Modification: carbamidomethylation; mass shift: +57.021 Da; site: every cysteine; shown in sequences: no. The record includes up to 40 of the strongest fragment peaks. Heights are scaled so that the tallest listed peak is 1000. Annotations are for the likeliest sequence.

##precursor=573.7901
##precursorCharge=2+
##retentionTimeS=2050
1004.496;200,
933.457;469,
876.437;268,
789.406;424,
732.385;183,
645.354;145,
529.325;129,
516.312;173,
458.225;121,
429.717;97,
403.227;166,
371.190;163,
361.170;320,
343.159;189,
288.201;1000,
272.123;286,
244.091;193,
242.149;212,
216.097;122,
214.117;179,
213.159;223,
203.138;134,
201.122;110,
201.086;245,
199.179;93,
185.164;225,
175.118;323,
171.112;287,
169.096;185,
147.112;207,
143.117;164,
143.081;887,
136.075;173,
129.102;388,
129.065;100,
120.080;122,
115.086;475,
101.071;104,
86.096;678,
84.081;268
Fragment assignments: 175.118 y1 +R; 288.201 y2 +I; 403.227 y3 +D; 516.312 y4 +I; 645.354 y5 +E; 732.385 y6 +S; 789.406 y7 +G; 876.437 y8 +S; 933.457 y9 +G; 1004.496 y10 +A; 143.081 b2 +AA; 214.117 b3 +A; 429.717 y8-H2O^2; 458.225 y9-H2O^2; 115.086 a2; 101.071 AG-CO internal; 129.065 AG internal; 216.097 AGS internal; 86.096 L/I immonium
Peptide: AAAGSGSEIDIR (99%)
Monoisotopic mass: 1145.5677 Da
Mass error: -1.8 ppm
Backbone bonds with an ion: 10 of 11
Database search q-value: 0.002
Source protein: Serpin B10 (SERPINB10, P48595)
Position in protein: 351-362
Taxon: Homo sapiens
Residues the ladder does not order: none

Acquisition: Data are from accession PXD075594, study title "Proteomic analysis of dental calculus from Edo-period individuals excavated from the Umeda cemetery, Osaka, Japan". Source organism: Homo sapiens. Sample conditions: material: dental calculus (archaeological). Enzyme used for proteolysis: trypsin. Measured on Q Exactive Plus (HCD).